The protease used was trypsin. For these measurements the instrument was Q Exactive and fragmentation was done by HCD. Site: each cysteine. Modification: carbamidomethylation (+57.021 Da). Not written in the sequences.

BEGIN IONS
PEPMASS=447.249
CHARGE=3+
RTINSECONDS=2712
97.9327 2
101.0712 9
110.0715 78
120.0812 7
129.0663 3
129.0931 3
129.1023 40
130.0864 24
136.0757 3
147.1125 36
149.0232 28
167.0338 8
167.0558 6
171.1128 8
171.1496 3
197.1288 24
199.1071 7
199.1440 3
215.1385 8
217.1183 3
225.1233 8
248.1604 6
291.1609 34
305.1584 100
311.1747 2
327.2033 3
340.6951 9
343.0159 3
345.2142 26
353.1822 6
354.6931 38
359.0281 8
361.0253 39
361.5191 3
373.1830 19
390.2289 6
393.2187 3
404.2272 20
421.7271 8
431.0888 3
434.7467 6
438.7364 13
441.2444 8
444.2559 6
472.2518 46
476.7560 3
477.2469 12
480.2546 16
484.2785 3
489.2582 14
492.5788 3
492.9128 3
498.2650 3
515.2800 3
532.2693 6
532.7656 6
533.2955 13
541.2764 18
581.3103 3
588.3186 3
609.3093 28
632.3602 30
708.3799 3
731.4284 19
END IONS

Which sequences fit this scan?
#1 RSEVHVVSTPTK | 99%

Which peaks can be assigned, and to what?
147.1125  y1
248.1604  y2
345.2142  y3
533.2955  y5
632.3602  y6
731.4284  y7
434.7467  y8++
484.2785  y9++
373.1830  b3
472.2518  b4
609.3093  b5
305.1584  b5++
708.3799  b6
354.6931  b6++
404.2272  b7++
498.2650  b9++
129.1023  y1-H2O
130.0864  y1-NH3
327.2033  y3-H2O
515.2800  y5-H2O
438.7364  b8-H2O++
489.2582  b9-H2O++
444.2559  a4
441.2444  precursor-H2O+++
171.1128  internal-TP-CO
171.1496  internal-VV-CO
199.1071  internal-TP
199.1440  internal-VV
110.0715  Imm-H